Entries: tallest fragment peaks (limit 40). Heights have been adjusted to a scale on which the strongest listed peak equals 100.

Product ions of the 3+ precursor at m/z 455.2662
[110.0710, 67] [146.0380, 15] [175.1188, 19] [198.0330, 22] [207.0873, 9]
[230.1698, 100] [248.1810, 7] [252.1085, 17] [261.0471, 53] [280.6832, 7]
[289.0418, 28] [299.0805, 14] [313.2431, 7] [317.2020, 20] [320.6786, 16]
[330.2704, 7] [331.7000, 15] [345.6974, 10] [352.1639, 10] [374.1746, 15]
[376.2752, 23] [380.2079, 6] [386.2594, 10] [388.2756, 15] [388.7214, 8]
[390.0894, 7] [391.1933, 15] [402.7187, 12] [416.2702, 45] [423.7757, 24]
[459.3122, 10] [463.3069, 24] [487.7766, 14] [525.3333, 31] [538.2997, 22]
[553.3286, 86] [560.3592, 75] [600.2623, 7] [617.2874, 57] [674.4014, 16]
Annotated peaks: y1 +K[TMT6plex] 376.2752 | y2 +S 463.3069 | y3 +P 560.3592 | y3^2 280.6832 | y4 +N 674.4014 | b1 +[TMT6plex]-S 317.2020 | b2 +V 416.2702 | b3 +H 553.3286 | b4^2 +H 345.6974 | b5^2 +N 402.7187 | a2 388.2756 | a3 525.3333 | internal HN 252.1085 | immonium H 110.0710 | cleaved tag 230.1698
Ranking:
1. [TMT6plex]-SVHHNPSK[TMT6plex], probability 99%
PTMs: a TMT 6/10/11-plex tag on the N-terminus and a TMT 6/10/11-plex tag on K8
Formula: C54[13C]8H100N16[15N]2O16
Precursor error: -0.4 ppm
Matched intensity: 57%
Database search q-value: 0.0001
Stretches of unproven order: none

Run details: The study's record names Homo sapiens and Mus musculus. Conditions of this sample: method: TMT isobaric labelling, high pH reversed-phase fractionation, nanoLC-MS/MS DDA; fraction: fraction 11. The digesting enzyme was trypsin. Fragmentation was done with HCD.